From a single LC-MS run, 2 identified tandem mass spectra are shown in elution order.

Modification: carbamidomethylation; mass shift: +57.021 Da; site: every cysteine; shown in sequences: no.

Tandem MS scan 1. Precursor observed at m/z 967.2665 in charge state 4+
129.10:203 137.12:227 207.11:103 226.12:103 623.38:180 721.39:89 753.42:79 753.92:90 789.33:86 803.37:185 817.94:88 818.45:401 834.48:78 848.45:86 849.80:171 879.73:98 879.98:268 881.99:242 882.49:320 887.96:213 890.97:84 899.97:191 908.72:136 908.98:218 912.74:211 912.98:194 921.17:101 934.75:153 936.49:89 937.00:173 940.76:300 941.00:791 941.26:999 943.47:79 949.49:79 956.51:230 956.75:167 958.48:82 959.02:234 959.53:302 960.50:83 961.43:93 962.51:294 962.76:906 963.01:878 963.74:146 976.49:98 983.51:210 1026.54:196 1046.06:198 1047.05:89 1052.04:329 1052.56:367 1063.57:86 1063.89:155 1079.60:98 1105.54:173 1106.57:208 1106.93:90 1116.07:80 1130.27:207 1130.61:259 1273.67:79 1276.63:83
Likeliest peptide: SFDKAKLKKTETQEKNTLPTKETIEQEKRSEIS isolated at M+1
Confidence: 0.90
Share of listed intensity explained: 38%
Bond coverage: 10 of 32
Assignments: a2 = 207.11 | b13++ = 753.42 | b13++ M+1 = 753.92 | b14++ = 817.94 | b14++ M+1 = 818.45 | y7 = 848.45 | y30++++ = 879.73 | y30++++ M+1 = 879.98 | b15++ = 881.99 | b15++ M+1 = 882.49 | y15++ = 887.96 | y8-H2O = 958.48 | parent-H2O++++ = 962.51 | parent-NH3++++ = 962.76 | parent-NH3++++ M+1 = 963.01 | y8 = 976.49 | b18++ = 1046.06 | y18++ = 1052.04 | y27+++ = 1063.57 | y9 = 1105.54 | b22++ = 1273.67

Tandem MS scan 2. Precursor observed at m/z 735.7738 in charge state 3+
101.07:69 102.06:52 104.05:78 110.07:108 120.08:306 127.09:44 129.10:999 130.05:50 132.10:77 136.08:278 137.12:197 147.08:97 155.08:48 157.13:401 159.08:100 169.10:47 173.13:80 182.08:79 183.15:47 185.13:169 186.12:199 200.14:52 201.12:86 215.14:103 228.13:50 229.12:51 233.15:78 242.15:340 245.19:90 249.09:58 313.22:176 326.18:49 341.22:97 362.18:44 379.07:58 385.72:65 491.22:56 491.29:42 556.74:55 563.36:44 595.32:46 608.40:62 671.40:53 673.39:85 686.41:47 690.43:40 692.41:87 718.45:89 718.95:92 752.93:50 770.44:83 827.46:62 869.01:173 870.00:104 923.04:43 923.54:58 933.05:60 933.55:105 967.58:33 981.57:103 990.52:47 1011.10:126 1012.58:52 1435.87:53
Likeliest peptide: AIGVKPPRGILLYGPPGTGKTL
Confidence: 0.99
Mass error: -2.2 ppm
Share of listed intensity explained: 42%
Bond coverage: 11 of 21
Assignments: y1 = 132.10 | Imm-Y = 136.08 | a2 = 157.13 | b2 = 185.13 | y4-NH3++ = 201.12 | y2-H2O = 215.14 | y2 = 233.15 | b3 = 242.15 | a4 = 313.22 | b4 = 341.22 | y8++ = 385.72 | b12++ = 608.40 | y7 = 673.39 | b14++ = 718.45 | y8 = 770.44 | y9 = 827.46 | y17++ = 869.01 | b19++ = 923.04 | b19++ M+1 = 923.54 | y18++ = 933.05 | y18++ M+1 = 933.55 | y10 = 990.52 | y20++ = 1011.10 | b14 = 1435.87

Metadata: The sample analysed here came from Homo sapiens. Sample conditions: material: cell lysate; method: SILAC, Q Exactive; silac pair: MCF-10A vs MCF-7. Dissociation method: HCD.